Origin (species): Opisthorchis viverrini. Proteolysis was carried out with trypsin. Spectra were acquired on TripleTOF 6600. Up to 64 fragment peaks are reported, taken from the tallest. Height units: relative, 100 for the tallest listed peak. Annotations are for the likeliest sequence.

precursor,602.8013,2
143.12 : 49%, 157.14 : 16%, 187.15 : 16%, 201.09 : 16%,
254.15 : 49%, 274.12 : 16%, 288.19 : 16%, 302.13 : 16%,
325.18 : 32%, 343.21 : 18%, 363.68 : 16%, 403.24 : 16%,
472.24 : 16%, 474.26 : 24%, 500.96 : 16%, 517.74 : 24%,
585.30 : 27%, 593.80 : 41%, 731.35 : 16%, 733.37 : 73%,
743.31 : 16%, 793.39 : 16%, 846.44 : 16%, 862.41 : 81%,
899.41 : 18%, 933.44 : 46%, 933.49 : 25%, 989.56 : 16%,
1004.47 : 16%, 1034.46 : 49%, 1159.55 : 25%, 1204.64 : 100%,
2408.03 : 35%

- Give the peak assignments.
  288.19 y2 +LR, 403.24 y3 +D, 474.26 y4 +A, 733.37 y6 +QM, 862.41 y7 +E, 933.44 y8 +A, 1034.46 y9 +T, 517.74 y9²⁺, 343.21 b4, 472.24 b5 +E, 731.35 b7 +QM, 254.15 b3-H2O, 325.18 b4-H2O, 899.41 b9-H2O, 143.12 a2, 593.80 p-H2O²⁺, 302.13 internal TAE

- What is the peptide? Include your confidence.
  GLTAEQMADLR (confidence 0.99)

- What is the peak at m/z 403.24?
  m/z 403.24 corresponds to y3, i.e. the last 3 residues (DLR), charge 1+.

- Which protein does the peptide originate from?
  EF-hand domain-containing protein (T265_07209, A0A075AC94), residues 463 to 473; the same sequence is also encoded elsewhere (other genes: 1).